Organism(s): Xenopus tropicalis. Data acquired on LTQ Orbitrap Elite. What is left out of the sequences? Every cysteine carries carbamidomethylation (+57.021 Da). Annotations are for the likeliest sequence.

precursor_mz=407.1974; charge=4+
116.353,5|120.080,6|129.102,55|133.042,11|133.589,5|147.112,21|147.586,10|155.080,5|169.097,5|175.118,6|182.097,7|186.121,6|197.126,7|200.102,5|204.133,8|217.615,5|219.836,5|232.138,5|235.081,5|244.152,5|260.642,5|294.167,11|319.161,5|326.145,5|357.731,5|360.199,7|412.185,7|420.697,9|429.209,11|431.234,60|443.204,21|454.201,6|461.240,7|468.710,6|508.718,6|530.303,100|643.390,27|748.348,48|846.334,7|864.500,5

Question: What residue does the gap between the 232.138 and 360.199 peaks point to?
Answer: A difference of 128.061 is observed; it matches glutamine (Q), residue mass 128.059.

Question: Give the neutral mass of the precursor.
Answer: 1624.760 Da, obtained as 4 × (m/z − 1.00728).

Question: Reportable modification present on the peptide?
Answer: Yes, list phosphorylation on S3.

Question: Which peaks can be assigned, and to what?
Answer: 147.586: b2 2+, 175.118: y1, 182.097: b3-H3PO4 2+, 200.102: internal AQ, 217.615: b4-H3PO4 2+, 232.138: y2, 294.167: b2, 360.199: y3, 431.234: y4, 443.204: b8-H3PO4 2+, 530.303: y5, 643.390: y6, 748.348: b7-H3PO4, 846.334: b7

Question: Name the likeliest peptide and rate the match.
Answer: RHS[Phospho]AEANHLVAQGR - high, 99%